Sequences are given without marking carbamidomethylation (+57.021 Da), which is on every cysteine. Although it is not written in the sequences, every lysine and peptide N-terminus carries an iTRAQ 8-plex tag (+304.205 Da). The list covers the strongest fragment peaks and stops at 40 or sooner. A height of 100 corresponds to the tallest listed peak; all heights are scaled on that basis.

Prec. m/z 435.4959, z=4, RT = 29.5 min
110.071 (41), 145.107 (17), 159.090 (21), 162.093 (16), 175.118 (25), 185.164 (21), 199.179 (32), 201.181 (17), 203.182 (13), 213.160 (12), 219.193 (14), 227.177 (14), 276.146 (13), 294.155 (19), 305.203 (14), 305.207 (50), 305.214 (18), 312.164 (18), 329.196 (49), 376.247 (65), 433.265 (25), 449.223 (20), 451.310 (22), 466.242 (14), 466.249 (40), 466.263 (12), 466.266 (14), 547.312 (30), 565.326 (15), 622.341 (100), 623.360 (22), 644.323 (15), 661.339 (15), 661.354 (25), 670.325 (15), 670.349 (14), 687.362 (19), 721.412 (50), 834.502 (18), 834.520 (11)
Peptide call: AGNNMLLVGVHGPR [99%]
Modifications: only the fixed ones; Mass error: -4.0 ppm; Matched intensity: 66%; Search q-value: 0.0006; Measured neutral mass: 1737.954 Da; Order not fixed by the main ion series: M5-L6, G12-P13
Annotated peaks:
- y1, 175.12
- y3, 329.20
- y4, 466.25
- y5, 565.33
- y6, 622.34
- y7, 721.41
- y8, 834.50
- b1, 376.25
- b2, 433.27
- b3, 547.31
- b4, 661.35
- y3-NH3, 312.16
- y4-NH3, 449.22
- b4-NH3, 644.32
- int(LV-CO), 185.16
- int(LL-CO), 199.18
- int(LV), 213.16
- int(LL), 227.18
- int(GVH), 294.16
- H immonium, 110.07
- whole tag, 305.21

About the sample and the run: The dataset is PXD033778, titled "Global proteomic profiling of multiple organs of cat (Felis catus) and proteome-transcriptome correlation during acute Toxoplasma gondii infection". The sample comes from Felis catus. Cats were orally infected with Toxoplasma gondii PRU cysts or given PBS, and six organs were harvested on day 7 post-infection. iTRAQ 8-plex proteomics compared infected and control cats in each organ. Sample details: time: 7 days post-infection. Enzymatic digestion was performed using trypsin. Recorded on TripleTOF 5600.